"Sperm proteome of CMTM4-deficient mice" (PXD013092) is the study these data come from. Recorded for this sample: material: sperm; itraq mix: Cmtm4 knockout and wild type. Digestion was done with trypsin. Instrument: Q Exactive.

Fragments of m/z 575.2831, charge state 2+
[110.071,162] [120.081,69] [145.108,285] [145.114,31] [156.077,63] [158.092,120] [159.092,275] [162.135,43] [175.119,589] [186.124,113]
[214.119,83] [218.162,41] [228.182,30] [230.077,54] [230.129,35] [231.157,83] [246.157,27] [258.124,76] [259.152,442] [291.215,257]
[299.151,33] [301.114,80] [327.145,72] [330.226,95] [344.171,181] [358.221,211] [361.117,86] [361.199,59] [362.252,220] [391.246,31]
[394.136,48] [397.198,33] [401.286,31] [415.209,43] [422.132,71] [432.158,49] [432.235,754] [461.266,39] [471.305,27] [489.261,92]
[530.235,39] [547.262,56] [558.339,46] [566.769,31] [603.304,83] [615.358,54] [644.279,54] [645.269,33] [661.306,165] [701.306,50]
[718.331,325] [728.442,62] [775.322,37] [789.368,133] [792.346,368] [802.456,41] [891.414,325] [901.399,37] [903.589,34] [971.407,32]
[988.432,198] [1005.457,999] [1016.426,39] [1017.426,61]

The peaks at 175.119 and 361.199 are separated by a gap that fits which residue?
Observed difference: 186.080. Matching residue: tryptophan (W). Residue mass: 186.079.

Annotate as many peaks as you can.
ion	m/z
cleaved tag	145.108
y1-NH3	158.092
imm. W	159.092
y1	175.119
internal ND	230.077
internal AW-CO	230.129
a1	231.157
internal AW	258.124
b1	259.152
internal NDA	301.114
a2	330.226
y2-NH3	344.171
b2	358.221
internal MND	361.117
y2	361.199
y3-NH3	415.209
internal MNDA	432.158
y3	432.235
a3	461.266
b3	489.261
y4-NH3	530.235
y4	547.262
precursor-NH3^2	566.769
b4	603.304
y5-NH3	644.279
y5	661.306
b5-NH3	701.306
b5	718.331
y6-NH3	775.322
b6	789.368
y6	792.346
y7	891.414

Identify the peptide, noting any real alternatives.
[iTRAQ4plex]-NVMNDAWR (99%)

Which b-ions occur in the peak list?
b1, b2, b3, b4, b5 and b6.

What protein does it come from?
Insulin-degrading enzyme (Ide, Q9JHR7), residues 193 to 200.